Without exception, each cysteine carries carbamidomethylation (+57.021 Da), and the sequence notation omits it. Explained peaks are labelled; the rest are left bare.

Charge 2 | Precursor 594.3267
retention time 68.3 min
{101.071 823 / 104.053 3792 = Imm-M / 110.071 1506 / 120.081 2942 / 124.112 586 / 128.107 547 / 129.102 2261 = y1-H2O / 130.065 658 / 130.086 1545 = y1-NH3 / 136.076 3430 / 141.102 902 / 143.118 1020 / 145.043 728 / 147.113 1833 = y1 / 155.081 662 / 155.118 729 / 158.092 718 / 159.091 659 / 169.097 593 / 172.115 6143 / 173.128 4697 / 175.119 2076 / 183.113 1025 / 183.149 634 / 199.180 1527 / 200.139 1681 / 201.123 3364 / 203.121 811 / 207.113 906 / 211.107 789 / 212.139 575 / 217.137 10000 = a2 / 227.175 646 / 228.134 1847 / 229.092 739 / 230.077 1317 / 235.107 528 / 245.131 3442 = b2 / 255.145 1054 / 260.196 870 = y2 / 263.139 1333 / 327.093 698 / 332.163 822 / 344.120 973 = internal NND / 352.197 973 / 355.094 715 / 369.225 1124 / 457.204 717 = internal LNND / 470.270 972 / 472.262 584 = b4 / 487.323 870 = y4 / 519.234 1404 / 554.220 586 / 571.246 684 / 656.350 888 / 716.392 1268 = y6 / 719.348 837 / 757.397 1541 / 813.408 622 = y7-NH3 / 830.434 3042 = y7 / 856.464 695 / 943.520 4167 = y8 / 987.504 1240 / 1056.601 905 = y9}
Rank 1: MLLNNDNLLK
Match probability: 99%
Alternatives: none in contention
Modified residues: none | Precursor mass error: +0.7 ppm | Bonds covered: 7 of 9 | Precursor neutral mass: 1186.639 Da | Residues whose order the peaks leave open: N5-D6, N7-L8

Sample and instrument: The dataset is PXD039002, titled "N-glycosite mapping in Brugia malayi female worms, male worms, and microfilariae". Species: Brugia malayi. Sample conditions: material: microfilariae; time: microfilariae; treatment: PNGase F deglycosylation in 18O water; extract: total tryptic peptides (no enrichment). Enzymatic digestion was performed using trypsin. Acquired on Q Exactive with HCD.